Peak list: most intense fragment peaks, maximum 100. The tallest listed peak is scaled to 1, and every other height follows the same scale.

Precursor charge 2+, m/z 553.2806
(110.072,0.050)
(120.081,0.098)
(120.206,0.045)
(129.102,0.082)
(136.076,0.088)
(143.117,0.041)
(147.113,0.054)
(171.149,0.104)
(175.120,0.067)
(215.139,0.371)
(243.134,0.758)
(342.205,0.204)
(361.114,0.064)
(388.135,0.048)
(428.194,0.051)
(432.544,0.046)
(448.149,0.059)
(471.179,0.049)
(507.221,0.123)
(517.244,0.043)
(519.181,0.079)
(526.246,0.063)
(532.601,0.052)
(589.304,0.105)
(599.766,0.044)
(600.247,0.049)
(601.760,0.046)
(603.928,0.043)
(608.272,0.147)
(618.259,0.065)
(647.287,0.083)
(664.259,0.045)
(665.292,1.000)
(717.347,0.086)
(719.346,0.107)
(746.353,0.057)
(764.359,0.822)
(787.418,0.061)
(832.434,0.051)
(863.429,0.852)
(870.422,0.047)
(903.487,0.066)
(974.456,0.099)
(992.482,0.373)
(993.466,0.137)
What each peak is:
y1 +K 147.113
y4 +C(cam)EA 507.221
y5 +T 608.272
y6 +G 665.292
y7 +V 764.359
y8 +V 863.429
y9 +E 992.482
b2 +IE 243.134
b3 +V 342.205
y1-H2O 129.102
y6-H2O 647.287
y7-H2O 746.353
y9-H2O 974.456
a2 215.139
internal GTC(cam)E 448.149
Candidate: IEVVGTC(cam)EAK (firm)
Mods: carbamidomethylation on C7
Elemental formula: C46H80N12O17S
Backbone bonds with an ion: 7 of 9
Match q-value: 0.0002
Protein: Asparaginyl-tRNA synthetase (Nars2, A0A8I6A5J1)
Location: 115-124
Observed mass: 1104.547 Da
Residues the ladder does not order: C7-A9

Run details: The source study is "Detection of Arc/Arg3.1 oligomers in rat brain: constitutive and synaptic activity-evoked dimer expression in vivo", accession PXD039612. The sample was obtained from Rattus norvegicus. Proteolysis: trypsin. The fragmentation method was HCD, and the measurements were made on Orbitrap Exploris 480.